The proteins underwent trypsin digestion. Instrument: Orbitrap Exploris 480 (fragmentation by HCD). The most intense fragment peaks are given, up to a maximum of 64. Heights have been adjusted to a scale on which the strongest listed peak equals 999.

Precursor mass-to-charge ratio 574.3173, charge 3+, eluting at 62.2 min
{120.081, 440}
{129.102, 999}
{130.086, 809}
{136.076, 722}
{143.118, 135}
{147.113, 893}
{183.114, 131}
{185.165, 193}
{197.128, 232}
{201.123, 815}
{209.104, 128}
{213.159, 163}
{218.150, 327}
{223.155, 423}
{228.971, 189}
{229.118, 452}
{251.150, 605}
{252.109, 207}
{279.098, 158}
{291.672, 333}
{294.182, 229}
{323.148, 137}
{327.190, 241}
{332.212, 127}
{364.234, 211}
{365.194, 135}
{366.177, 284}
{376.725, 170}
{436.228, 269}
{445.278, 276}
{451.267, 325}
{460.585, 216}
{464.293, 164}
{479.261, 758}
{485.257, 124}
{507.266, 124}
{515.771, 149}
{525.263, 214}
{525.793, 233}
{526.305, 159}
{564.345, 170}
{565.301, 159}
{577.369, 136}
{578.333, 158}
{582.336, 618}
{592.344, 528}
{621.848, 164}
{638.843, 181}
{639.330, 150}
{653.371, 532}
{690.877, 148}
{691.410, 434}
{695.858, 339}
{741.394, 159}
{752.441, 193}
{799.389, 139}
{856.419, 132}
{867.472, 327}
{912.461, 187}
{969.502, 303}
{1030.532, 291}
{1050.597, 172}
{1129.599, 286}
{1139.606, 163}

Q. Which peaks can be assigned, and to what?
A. y1 (147.113) | y2 (218.150) | y4 (445.278) | y5 (582.336) | y5^2+ (291.672) | y6 (653.371) | y6^2+ (327.190) | y7 (752.441) | y7^2+ (376.725) | y8 (867.472) | y9 (1030.532) | y9^2+ (515.771) | y10 (1129.599) | y10^2+ (565.301) | y11^2+ (621.848) | y12^3+ (460.585) | b2 (229.118) | b4 (479.261) | b5 (592.344) | b6 (691.410) | b8 (969.502) | b8^2+ (485.257) | b10 (1139.606) | b11^2+ (638.843) | b12^2+ (695.858) | y1-H2O (129.102) | y1-NH3 (130.086) | a2 (201.123) | a4 (451.267) | int. IV-CO (185.165) | int. AH (209.104) | int. IV (213.159) | int. LH-CO (223.155) | int. LH (251.150) | int. HN (252.109) | int. YD (279.098) | int. AHN (323.148) | int. LHI (364.234) | int. HNI (365.194) | int. DLH (366.177) | int. AHNI (436.228) | immonium Y (136.076)

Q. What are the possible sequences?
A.
* LDLHIVYDVAHNIAK [near certain, 99%]